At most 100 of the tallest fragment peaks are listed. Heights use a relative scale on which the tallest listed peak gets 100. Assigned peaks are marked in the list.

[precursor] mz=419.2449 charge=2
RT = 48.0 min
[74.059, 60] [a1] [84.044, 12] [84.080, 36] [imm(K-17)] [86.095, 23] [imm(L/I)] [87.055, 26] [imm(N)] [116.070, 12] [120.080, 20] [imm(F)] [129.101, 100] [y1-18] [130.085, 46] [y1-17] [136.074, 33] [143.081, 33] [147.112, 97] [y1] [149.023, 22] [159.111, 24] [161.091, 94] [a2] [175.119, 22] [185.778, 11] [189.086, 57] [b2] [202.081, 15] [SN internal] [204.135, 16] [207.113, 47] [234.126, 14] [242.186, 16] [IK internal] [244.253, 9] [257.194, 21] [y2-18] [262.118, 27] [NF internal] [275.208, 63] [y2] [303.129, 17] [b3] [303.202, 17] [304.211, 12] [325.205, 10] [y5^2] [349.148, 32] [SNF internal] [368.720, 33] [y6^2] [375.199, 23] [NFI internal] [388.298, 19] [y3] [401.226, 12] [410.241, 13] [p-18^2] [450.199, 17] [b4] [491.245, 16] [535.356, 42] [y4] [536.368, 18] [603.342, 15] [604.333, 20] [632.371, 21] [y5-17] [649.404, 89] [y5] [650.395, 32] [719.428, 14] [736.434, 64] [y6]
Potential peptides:
* TSNFIKK [almost certain]
Elemental formula: C38H64N10O11 | Theoretical neutral mass: 836.4756 Da | Precursor error: -0.4 ppm | Bond coverage: 6 of 6 | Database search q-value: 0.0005 | Precursor neutral mass: 836.475 Da | Cleavage: one end was not made by the enzyme | Stretches of unproven order: none

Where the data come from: Experimental condition: organism: Saccharomyces cerevisiae. The digest was prepared with trypsin. The data were collected using HCD fragmentation.